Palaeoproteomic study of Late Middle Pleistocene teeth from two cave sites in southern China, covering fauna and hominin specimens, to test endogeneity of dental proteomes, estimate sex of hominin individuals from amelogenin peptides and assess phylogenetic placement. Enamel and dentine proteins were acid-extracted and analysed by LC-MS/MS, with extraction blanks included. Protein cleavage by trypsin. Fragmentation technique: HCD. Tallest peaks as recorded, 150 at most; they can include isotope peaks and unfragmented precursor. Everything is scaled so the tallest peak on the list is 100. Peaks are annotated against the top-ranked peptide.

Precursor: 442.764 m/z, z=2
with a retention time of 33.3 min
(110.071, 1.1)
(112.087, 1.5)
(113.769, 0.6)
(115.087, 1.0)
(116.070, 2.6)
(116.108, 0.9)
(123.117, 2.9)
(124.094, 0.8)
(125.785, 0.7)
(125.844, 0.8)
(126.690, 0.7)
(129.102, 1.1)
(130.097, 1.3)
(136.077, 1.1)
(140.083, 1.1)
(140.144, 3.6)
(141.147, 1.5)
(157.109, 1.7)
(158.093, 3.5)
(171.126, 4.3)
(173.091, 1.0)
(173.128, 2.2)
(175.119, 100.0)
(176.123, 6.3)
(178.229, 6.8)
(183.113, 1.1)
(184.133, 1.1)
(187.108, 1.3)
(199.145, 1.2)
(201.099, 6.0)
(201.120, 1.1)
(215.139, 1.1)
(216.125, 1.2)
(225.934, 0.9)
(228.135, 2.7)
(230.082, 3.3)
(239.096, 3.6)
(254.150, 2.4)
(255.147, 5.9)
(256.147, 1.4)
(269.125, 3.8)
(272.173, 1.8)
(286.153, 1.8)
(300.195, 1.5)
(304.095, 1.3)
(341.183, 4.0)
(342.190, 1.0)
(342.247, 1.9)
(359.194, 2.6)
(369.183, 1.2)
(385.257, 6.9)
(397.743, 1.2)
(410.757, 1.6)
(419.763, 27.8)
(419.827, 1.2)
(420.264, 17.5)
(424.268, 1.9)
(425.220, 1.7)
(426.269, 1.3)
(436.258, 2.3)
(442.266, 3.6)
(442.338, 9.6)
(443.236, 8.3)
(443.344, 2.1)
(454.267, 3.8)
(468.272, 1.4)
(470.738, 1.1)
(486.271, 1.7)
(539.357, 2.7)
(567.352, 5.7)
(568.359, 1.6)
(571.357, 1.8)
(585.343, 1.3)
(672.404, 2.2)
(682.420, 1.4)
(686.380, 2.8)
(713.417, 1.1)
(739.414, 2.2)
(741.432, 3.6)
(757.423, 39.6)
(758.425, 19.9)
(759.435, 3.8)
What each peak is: 175.12 y(1) +R | 272.17 y(2) +P | 385.26 y(3) +L | 571.36 y(5) +VS | 686.38 y(6) +D | 199.15 b(2) +VV | 157.11 y(1)-H2O | 158.09 y(1)-NH3 | 255.15 y(2)-NH3 | 228.14 y(4)-NH3²⁺ | 187.11 int(VS) | 300.20 int(VSL) | 112.09 immonium R-NH3 | 176.12 y(1) M+1 | 256.15 y(2)-NH3 M+1
Ranking:
* VVDVSLPR (probable)
Mods: none
Elemental formula: C39H69N11O12
Calculated mass: 883.5127 Da
Intensity explained: 36%
Bond coverage: 5 of 7
Observed mass: 883.513 Da
Residues whose order the peaks leave open: V4-S5